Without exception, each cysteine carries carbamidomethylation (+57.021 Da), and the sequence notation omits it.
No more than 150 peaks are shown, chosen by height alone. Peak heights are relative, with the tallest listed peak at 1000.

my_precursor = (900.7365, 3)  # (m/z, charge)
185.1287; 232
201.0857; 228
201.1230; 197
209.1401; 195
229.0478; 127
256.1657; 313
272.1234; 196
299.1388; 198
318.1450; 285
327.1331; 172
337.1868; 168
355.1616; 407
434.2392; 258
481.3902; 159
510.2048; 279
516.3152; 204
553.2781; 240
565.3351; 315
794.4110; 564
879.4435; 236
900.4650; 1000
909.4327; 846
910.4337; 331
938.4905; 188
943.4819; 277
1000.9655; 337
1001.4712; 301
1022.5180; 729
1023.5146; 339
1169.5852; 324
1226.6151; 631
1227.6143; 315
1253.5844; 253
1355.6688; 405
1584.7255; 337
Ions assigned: 299.1388 is a2, 318.1450 is int PYG, 327.1331 is b2, 516.3152 is y4, 794.4110 is y6, 909.4327 is y7, 910.4337 is y7 iso1, 1000.9655 is y17²⁺, 1001.4712 is y17²⁺ iso1, 1022.5180 is y8, 1023.5146 is y8 iso1, 1169.5852 is y9, 1226.6151 is y10, 1227.6143 is y10 iso1, 1355.6688 is y11, 1584.7255 is y13
Top hit: YYNCVPYGVNDEGFLDYDEVLR
Conf.: 0.90
Not ruled out: nothing close
Modifications: only the fixed ones
Intensity explained: 55%
Bonds covered: 10 of 21
Source protein: Serine hydroxymethyltransferase (glyA, B0MCR5)
Protein's organism: Anaerostipes caccae
Observed mass: 2699.188 Da

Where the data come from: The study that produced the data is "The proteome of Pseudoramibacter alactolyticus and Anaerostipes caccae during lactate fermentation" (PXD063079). Species in the dataset: Anaerostipes caccae and Pseudoramibacter alactolyticus. Conditions of this sample: material: cells; time: mid-exponential phase. Protein cleavage by trypsin. Spectra were recorded on Q Exactive using HCD fragmentation.